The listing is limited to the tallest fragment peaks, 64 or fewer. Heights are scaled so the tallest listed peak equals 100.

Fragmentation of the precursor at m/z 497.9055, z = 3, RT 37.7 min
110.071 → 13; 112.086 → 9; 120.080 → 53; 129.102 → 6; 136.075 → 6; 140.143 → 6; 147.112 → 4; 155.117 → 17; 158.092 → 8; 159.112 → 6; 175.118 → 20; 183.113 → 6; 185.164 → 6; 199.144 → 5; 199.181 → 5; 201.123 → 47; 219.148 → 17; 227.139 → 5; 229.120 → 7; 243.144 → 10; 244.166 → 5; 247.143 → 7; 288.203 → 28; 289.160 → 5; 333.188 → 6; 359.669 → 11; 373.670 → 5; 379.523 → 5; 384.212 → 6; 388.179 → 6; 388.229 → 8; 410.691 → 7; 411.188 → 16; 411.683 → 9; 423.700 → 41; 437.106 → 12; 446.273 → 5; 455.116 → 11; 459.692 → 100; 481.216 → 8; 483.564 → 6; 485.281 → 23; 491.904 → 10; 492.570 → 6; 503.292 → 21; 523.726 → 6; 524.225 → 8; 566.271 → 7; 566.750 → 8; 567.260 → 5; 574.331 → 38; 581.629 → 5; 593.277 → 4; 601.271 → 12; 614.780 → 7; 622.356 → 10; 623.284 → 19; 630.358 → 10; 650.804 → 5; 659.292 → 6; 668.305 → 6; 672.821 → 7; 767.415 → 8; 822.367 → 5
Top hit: FVIGGPHGDAGLTGR + a calcium ion in place of two protons (+37.947 Da) (site open)
Probability correct: 0.90
Ion assignments:
175.118,y1
333.188,y3
446.273,y4
503.292,y5
574.331,y6
566.750,y12^2
623.284,y13^2
672.821,y14^2
247.143,b2
459.692,b9^2
523.726,b11^2
659.292,b14^2
158.092,y1-NH3
485.281,y5-H2O
243.144,y5-H2O^2
614.780,y13-NH3^2
219.148,a2
491.904,prec-H2O^3
110.071,imm H
112.086,imm R-NH3
120.080,imm F

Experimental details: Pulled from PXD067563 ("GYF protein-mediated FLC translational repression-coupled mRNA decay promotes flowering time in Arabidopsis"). organism=Arabidopsis thaliana. Experimental condition: material: seedlings; time: 1 week old; genotype: gyf-1 complemented with pGYF1-GYF1-GFP; treatment: GFP-Trap pull-down; extract: GFP-Trap immunoprecipitate, on-bead digest. Peptides were produced with trypsin as the protease. Spectra were recorded on Orbitrap Eclipse using HCD fragmentation.